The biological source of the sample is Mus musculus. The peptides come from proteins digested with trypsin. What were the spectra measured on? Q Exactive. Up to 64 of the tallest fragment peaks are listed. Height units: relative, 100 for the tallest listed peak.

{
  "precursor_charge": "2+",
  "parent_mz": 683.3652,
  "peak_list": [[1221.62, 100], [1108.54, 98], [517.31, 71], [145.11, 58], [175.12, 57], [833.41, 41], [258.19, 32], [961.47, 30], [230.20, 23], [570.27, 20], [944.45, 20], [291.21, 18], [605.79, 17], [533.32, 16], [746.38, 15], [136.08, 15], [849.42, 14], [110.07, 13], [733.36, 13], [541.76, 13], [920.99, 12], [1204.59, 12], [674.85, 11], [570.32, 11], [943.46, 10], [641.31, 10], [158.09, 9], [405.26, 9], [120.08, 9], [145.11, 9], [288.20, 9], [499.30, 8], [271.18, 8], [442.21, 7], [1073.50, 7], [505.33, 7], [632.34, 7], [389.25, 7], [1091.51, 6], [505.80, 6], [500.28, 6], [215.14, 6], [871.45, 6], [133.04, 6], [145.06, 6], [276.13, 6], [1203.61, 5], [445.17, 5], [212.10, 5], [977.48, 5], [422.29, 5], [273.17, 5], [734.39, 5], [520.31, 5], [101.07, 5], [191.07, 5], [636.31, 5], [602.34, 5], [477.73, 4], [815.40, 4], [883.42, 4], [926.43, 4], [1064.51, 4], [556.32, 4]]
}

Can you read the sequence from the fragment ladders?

The precursor at m/z 683.3652, charge 2+, has a neutral mass of 1364.716 Da.

y series, reading in from the C-terminus, initial value water plus a proton (19.018):
y1 175.12: +156.10 = R
y2 288.20: +113.08 = L/I
y3 389.25: +101.05 = T
y4 517.31: +128.06 = Q
y5 632.34: +115.03 = D
y6 746.38: +114.04 = N
y7 833.41: +87.03 = S
y8 961.47: +128.06 = Q
y9 1108.54: +147.07 = F
Final y -> MH+: 257.18 = L/I with the terminal +144.10

From a start of one proton (1.007), the b ions read from the N-terminal end:
b1 258.19: +257.18 = L/I with the terminal +144.10
b2 405.26: +147.07 = F
b3 533.32: +128.06 = Q
b5 734.39: +201.07 = possibly N + S
b6 849.42: +115.03 = D
b7 977.48: +128.06 = Q
The whole peptide (MH+ - H2O) lies 370.23 above the last b ion, matching residues not identified by this step

We match the spectrum to [iTRAQ4plex]-LFQSNDQTLR, calculated mass 1364.717 Da. These steps cannot tell L from I.

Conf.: very strong, 99%
Ion assignments:
imm Q	101.07
imm F	120.08
whole tag	145.11
y1-NH3	158.09
y1	175.12
int TL	215.14
a1	230.20
b1	258.19
y2-NH3	271.18
int FQ	276.13
y2	288.20
y3	389.25
b2	405.26
int QSND	445.17
y4-H2O	499.30
y4-NH3	500.28
a3	505.33
y4	517.31
b3	533.32
b4-H2O	602.34
y5	632.34
p-NH3^2	674.85
b5	734.39
y6	746.38
y7-H2O	815.40
y7	833.41
b6	849.42
y8-H2O	943.46
y8-NH3	944.45
y8	961.47
b7	977.48
y9-NH3	1091.51
y9	1108.54